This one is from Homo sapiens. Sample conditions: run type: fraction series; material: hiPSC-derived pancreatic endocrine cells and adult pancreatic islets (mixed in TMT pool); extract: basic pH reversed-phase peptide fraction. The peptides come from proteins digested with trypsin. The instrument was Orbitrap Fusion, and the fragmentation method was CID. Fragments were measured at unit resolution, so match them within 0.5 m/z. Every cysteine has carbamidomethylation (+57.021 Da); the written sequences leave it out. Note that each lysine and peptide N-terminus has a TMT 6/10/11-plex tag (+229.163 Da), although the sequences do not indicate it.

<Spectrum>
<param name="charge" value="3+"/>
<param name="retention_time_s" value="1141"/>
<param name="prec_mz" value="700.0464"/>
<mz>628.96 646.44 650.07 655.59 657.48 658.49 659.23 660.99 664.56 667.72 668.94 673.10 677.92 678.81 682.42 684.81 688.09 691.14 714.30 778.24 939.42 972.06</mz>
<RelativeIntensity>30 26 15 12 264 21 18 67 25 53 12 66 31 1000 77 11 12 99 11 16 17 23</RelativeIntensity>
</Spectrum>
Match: DGNM[Oxidation]QTAKPSAM[Oxidation]K
Match confidence: toss-up
Neutral mass: 2097.117 Da
Fragment ions:
b8 2+	660.99